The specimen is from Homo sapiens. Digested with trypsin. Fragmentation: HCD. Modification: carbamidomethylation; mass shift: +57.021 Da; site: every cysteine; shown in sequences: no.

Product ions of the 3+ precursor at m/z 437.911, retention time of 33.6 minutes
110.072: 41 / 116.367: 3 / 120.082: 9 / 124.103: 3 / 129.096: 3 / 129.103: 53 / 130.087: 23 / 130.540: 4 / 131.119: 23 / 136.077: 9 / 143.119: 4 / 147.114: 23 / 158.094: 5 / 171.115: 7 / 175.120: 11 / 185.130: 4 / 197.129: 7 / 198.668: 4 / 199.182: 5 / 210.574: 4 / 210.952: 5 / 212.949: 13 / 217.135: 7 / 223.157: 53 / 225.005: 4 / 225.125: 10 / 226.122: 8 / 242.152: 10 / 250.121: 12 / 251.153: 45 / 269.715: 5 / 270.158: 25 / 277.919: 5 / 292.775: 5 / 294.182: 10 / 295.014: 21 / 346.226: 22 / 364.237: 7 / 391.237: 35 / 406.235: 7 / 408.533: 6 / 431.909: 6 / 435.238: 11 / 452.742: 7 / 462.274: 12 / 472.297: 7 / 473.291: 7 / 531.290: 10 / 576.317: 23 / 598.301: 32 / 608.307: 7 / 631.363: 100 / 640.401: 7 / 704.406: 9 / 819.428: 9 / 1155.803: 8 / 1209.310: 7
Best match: HILEDKNAPFK (prob. 99%)
Mods: none
Chemical formula: C60H94N16O17
Protein: KAT8 regulatory NSL complex subunit 2 (KANSL2, Q9H9L4)
Neutral mass: 1310.711 Da
Residues whose order the peaks leave open: H1-I2, E4-D5
Peak labels:
a_2: 223.16
y_1-H2O: 129.10
b_2: 251.15
immonium H: 110.07
y_3: 391.24
y_1-NH3: 130.09
y_5: 576.32
y_1: 147.11
b_3-H2O: 346.23
y_4: 462.27
y_9++: 531.29
y_2: 294.18
y_6: 704.41
immonium F: 120.08
b_3: 364.24
b_5: 608.31
parent-H2O+++: 431.91